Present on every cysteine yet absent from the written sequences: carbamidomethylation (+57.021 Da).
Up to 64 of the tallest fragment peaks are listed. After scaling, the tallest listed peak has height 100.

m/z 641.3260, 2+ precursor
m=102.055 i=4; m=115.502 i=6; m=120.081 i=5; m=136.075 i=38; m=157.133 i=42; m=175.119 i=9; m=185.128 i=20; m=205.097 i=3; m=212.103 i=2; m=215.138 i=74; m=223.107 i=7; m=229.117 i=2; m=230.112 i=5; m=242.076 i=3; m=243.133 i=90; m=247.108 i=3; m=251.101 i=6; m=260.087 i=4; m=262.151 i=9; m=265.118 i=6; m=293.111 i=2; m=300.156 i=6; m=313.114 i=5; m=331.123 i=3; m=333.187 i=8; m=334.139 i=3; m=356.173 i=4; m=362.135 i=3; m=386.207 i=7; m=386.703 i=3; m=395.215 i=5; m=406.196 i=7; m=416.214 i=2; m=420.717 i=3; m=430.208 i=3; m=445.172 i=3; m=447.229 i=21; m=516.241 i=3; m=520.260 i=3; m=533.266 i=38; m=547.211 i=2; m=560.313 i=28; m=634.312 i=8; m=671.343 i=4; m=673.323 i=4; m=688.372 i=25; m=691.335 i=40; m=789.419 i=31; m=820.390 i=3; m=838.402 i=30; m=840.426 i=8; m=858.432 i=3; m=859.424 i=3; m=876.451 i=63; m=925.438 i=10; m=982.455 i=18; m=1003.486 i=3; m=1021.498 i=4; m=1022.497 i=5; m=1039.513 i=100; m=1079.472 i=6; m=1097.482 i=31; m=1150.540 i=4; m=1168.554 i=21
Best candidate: IEYSTQLNASR - very high
Modified residues: none
Chemical formula: C54H88N16O20
Calculated monoisotopic mass: 1280.6361 Da
Precursor error: +1.1 ppm
Matched intensity: 64%
Bond coverage: 10 of 10
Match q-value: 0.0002
Order taken from the database: none
Peak assignments: imm. E = 102.055, imm. Y = 136.075, y1 = 175.119, int(TQ-H2O) = 212.103, a2 = 215.138, int(YS-CO) = 223.107, int(TQ) = 230.112, b2 = 243.133, int(YS) = 251.101, y2 = 262.151, int(EY-CO) = 265.118, int(EY) = 293.111, y3 = 333.187, y7-H2O 2+ = 386.207, y7-NH3 2+ = 386.703, y7 2+ = 395.215, b3 = 406.196, y4 = 447.229, y9 2+ = 520.260, y5 = 560.313, y6-NH3 = 671.343, y6 = 688.372, y7 = 789.419, y8-H2O = 858.432, y8-NH3 = 859.424, y8 = 876.451, y9-H2O = 1021.498, y9 = 1039.513, y10-H2O = 1150.540, y10 = 1168.554
Probably mixed in: ALDGSFGTPSSSR, 2+, precursor 641.31. Ions: b2 = 185.128, b3 = 300.156, y5 = 533.266, y6 = 634.312, y7 = 691.335, y8 = 838.402, y9 = 925.438, y10 = 982.455, y11 = 1097.482

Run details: Source species: Marchantia polymorpha. Conditions of this sample: run type: fraction series; material: thallus with rhizoids; pooled conditions: Tak-1, Tak-2, Mpfer-1, Mpmri-1; extract: strong cation exchange fractionation; fraction: SCX fraction 5. Protein digestion was performed with trypsin. Peptides were fragmented with HCD and the spectra were recorded on Q Exactive Plus.